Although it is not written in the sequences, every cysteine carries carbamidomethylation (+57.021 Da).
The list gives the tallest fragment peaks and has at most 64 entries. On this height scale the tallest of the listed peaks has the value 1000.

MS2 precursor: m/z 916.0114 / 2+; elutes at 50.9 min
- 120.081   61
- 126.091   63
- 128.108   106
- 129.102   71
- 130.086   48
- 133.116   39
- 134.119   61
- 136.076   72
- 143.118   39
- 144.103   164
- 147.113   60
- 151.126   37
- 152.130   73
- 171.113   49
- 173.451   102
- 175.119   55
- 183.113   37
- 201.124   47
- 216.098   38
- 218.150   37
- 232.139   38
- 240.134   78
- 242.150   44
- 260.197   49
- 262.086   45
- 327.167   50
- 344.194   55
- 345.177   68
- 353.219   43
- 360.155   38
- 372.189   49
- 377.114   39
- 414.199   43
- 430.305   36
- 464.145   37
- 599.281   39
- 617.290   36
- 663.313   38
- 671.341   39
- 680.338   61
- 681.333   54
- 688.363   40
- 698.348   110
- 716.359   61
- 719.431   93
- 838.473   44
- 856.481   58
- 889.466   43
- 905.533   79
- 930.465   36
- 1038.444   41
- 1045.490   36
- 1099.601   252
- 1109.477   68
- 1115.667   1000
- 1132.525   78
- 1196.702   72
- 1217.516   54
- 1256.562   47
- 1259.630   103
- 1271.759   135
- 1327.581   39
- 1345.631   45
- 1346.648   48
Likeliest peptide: GSLSSQGVPISVSTTAVIK [0.99]
PTMs: none
Theoretical neutral mass: 1830.0098 Da
Error: -0.9 ppm
Share of listed intensity explained: 50%
Neutral mass: 1830.008 Da
Peak annotations: y1-H2O (129.102) | y1-NH3 (130.086) | internal AV-CO (143.118) | y1 (147.113) | internal AV (171.113) | internal SL-H2O (183.113) | internal SL (201.124) | internal SQ (216.098) | b3-H2O (240.134) | y2 (260.197) | b4-H2O (327.167) | b4 (345.177) | internal SSQG (360.155) | internal SQGV (372.189) | b5-H2O (414.199) | y4 (430.305) | b7-H2O (599.281) | b7 (617.290) | a8 (688.363) | b8-H2O (698.348) | b8 (716.359) | y7 (719.431) | y9 (905.533) | y11 (1115.667) | y13 (1271.759)

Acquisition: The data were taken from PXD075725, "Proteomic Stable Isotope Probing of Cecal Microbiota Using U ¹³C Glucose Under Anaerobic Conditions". Experimental condition: organism: mouse cecal microbiota; treatment: 100% U-13C glucose labelling; medium: deoxygenated M9 medium with 0.3 g/L sodium thioglycolate; setting: anaerobic incubation. Digestion protease: trypsin. The mass spectrometer used was Orbitrap Fusion Lumos, with HCD as the fragmentation method.